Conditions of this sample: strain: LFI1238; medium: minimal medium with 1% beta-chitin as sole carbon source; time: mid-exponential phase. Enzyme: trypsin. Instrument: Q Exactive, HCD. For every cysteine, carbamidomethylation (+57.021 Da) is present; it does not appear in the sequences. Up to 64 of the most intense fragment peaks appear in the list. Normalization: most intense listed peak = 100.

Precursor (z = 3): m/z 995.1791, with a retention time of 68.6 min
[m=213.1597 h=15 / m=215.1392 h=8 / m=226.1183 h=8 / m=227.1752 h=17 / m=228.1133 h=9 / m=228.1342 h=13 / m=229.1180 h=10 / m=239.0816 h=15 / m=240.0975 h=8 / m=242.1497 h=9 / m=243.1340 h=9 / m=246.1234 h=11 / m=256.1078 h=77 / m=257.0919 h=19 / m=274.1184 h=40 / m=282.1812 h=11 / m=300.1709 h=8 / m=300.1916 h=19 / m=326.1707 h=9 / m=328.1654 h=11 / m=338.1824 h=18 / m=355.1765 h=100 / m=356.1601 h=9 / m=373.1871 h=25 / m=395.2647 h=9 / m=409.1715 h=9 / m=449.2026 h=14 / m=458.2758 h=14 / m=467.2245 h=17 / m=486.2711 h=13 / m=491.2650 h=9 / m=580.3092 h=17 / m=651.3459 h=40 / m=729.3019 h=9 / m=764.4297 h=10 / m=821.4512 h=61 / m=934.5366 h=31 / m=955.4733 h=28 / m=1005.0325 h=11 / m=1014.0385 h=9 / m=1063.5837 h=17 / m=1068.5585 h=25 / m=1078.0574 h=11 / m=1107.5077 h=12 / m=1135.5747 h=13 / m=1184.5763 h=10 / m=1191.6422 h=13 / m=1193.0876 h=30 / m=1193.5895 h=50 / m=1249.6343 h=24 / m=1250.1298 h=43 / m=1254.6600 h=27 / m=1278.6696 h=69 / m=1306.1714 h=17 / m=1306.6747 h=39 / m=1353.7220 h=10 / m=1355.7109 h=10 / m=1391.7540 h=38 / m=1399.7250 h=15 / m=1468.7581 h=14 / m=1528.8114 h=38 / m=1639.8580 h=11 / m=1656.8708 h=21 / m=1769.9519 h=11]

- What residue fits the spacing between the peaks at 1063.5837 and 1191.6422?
  They sit 128.0585 apart, and that matches glutamine (Q) (residue mass 128.0586).

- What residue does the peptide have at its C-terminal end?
  Tyrosine (Y).

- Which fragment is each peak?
  y2 +RY: 338.1824
y3 +E: 467.2245
y4 +I: 580.3092
y5 +A: 651.3459
y6 +I: 764.4297
y7 +G: 821.4512
y8 +I: 934.5366
y9 +E: 1063.5837
y10 +Q: 1191.6422
y11 +S: 1278.6696
y12 +L: 1391.7540
y13 +H: 1528.8114
y14 +Q: 1656.8708
y15 +L: 1769.9519
y18^2 +EQQ: 1078.0574
y19^2 +D: 1135.5747
y20^2 +D: 1193.0876
y21^2 +L: 1249.6343
y22^2 +L: 1306.1714
y23^2 +V: 1355.7109
b2 +WS: 274.1184
b3 +V: 373.1871
b4 +L: 486.2711
y14-17: 1639.8580
y17-17^2: 1005.0325
y20-17^2: 1184.5763
b2-18: 256.1078
b3-18: 355.1765
a2: 246.1234
a4: 458.2758
internal-VL: 213.1597
internal-EI-28: 215.1392
internal-LL: 227.1752
internal-LD: 229.1180
internal-QL: 242.1497
internal-EI: 243.1340
internal-SVL-18: 282.1812
internal-SVL: 300.1916
y20^2+i: 1193.5895
y21^2+i: 1250.1298
y22^2+i: 1306.6747

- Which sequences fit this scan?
  - WSVLLDDEQQLQHLSQEIGIAIERY, very strong

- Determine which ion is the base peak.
  Assignment for m/z 355.1765: b3-18, i.e. the first 3 residues (WSV), charge 1+ after loss of water.

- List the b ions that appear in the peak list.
  b2, b3 and b4.

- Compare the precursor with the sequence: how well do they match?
  The computed m/z is 995.1768; the error is therefore +2.3 ppm.